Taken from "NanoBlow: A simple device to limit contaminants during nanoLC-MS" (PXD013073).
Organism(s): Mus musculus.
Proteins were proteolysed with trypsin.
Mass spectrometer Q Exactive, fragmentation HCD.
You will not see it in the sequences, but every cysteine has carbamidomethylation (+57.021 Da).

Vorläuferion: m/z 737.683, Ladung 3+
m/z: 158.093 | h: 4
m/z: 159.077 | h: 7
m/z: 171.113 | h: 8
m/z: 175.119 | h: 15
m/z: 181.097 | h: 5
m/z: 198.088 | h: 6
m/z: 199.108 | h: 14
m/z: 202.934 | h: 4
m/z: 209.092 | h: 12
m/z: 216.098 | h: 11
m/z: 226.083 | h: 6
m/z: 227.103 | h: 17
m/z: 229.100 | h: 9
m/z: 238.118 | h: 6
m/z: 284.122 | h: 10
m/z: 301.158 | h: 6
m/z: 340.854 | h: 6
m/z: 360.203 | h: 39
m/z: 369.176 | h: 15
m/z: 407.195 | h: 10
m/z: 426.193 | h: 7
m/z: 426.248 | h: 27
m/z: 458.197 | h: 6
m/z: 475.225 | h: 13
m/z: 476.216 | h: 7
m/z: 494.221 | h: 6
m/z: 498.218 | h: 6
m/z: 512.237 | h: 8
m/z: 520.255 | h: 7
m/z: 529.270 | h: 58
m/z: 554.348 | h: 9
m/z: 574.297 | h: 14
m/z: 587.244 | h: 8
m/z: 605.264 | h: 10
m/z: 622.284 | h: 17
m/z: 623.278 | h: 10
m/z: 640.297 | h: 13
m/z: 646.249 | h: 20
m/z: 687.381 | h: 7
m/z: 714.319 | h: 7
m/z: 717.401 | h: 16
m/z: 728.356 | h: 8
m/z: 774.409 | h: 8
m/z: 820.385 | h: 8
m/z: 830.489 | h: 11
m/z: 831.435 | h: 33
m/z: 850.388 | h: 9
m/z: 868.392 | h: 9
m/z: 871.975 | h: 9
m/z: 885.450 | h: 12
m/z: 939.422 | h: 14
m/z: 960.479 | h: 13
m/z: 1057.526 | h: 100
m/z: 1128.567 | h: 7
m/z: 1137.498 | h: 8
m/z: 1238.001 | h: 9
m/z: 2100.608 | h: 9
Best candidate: QPPTSEPMASQPEGSLVDGQR
Confidence in the match: very strong
Runners-up: n/a
Modified residues: none; From protein: Spectrin beta chain (Sptbn2, Q68FG2); Taxon: Mus musculus; Measured neutral mass: 2210.027 Da
Annotation:
y10: 1057.53
y10++: 529.27
y3: 360.20
y8: 831.44
b6-H2O: 622.28
int EP: 227.10
y1: 175.12
y5: 574.30
int PT: 199.11
b9: 939.42
y9: 960.48
y4: 475.23
b6: 640.30
b2-NH3: 209.09
int SQ: 216.10
b4-NH3: 407.20
int PM: 229.10
b8: 868.39
b8-H2O: 850.39
int PPTSE: 512.24
int PT-CO: 171.11
b11-NH3: 1137.50
y7: 774.41
y6: 687.38
int AS: 159.08
y4++: 238.12
int SQ-H2O: 198.09
y4-NH3: 458.20
int PT-H2O: 181.10
y1-NH3: 158.09